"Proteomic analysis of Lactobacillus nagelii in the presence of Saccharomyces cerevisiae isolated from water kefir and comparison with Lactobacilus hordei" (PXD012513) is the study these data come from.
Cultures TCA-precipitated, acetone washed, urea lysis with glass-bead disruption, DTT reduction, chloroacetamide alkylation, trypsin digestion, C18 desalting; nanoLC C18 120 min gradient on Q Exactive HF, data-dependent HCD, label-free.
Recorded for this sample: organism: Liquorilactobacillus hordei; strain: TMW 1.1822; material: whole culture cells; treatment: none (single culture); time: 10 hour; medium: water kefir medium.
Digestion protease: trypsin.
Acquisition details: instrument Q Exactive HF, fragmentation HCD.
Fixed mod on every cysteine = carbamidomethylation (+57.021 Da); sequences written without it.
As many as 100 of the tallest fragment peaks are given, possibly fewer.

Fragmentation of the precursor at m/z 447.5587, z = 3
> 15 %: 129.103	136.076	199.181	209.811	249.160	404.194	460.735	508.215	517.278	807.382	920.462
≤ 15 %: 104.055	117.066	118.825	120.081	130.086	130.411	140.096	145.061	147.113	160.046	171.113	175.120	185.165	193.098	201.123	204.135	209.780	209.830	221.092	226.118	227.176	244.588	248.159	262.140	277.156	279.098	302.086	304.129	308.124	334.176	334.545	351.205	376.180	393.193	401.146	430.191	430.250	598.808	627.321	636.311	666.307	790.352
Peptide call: SGYLLGNKDSMR
Confidence: almost certain, 99%
Molecular formula: C56H93N17O19S
Error: -0.9 ppm
Matched intensity: 75%
Cleavages seen: 9 of 11
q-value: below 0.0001
Measured neutral mass: 1339.654 Da
Explained peaks: 175.120 y(1) +R, 393.193 y(3) +SM, 508.215 y(4) +D, 636.311 y(5) +K, 807.382 y(7) +GN, 404.194 y(7)²⁺, 920.462 y(8) +L, 460.735 y(8)²⁺, 517.278 y(9)²⁺ +L, 598.808 y(10)²⁺ +Y, 627.321 y(11)²⁺ +G, 145.061 b(2) +SG, 308.124 b(3) +Y, 790.352 y(7)-NH3, 117.066 a(2), 171.113 internal LG, 193.098 internal GY-CO, 199.181 internal LL-CO, 221.092 internal GY, 227.176 internal LL, 249.160 internal YL-CO, 277.156 internal YL, 334.176 internal GYL, 104.055 imm. M, 136.076 imm. Y